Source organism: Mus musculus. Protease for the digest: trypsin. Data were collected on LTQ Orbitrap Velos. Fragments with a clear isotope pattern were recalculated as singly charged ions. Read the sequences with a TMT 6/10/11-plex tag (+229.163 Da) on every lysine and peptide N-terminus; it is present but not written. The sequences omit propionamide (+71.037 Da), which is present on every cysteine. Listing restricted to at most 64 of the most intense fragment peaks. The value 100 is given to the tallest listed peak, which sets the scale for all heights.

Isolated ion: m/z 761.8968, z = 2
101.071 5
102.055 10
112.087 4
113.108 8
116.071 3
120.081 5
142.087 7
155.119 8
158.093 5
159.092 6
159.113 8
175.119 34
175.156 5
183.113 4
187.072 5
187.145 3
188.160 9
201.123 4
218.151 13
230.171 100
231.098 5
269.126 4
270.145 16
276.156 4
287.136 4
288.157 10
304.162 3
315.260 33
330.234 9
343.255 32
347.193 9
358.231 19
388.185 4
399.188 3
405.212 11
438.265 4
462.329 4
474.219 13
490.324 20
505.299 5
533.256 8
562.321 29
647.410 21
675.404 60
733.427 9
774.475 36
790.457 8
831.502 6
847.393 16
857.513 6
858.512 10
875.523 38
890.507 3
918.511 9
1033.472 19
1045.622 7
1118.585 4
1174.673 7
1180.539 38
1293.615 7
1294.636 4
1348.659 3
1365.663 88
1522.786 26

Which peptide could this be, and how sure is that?
IFWGGQAETER
Probability correct: 0.99

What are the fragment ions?
y1 = 175.119, y2 = 304.162, y3 = 405.212, y8 = 847.393, y9 = 1033.472, y10 = 1180.539, b1 = 343.255, b2 = 490.324, b4 = 733.427, b6 = 918.511, b8 = 1118.585, y1-NH3 = 158.093, y2-NH3 = 287.136, y3-NH3 = 388.185, a1 = 315.260, a2 = 462.329, a6 = 890.507, parent = 1522.786, immonium Q = 101.071, immonium E = 102.055, immonium R-NH3 = 112.087, immonium F = 120.081, immonium W = 159.092, whole tag = 230.171

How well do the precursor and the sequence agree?
By calculation the m/z is 761.8962, which means an error of +0.8 ppm.

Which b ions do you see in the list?
b1, b2, b4, b6 and b8.